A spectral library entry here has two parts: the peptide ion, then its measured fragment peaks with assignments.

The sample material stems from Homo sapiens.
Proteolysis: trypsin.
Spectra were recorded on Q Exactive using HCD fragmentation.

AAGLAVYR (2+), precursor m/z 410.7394
200.10:0.18 [b(3)]
201.12:0.03
204.14:0.03
206.09:0.05
207.11:0.03
214.15:0.05
226.12:0.03
229.12:0.05
233.13:0.06
235.12:0.03
242.15:0.14 [int AGL]
243.11:0.05
246.13:0.10
249.16:0.04
251.11:0.03
261.12:0.04
268.16:0.07
271.11:0.24
285.19:0.07 [a(4)]
288.20:0.04
299.10:0.11
313.19:0.04 [b(4)]
321.16:0.20 [y(2)-NH3]
328.65:0.05
329.15:0.06
333.21:0.16
333.98:0.06
334.21:0.04
338.18:0.11 [y(2)]
341.11:0.04
342.99:0.04
351.21:0.04
353.71:0.14
354.89:0.03
377.18:0.04
392.93:0.04
393.70:0.08
398.25:0.04
414.87:0.04
422.18:0.04
437.25:0.29 [y(3)]
446.30:0.25
466.23:0.05
508.29:0.91 [y(4)]
522.76:0.04
559.07:0.04
559.24:0.05
609.36:0.13
621.37:0.16 [y(5)]
622.14:0.11
647.34:0.05
656.29:0.12
678.39:1.00 [y(6)]
706.10:0.04
749.43:0.17 [y(7)]
753.34:0.12
784.39:0.06
ID confidence: 99%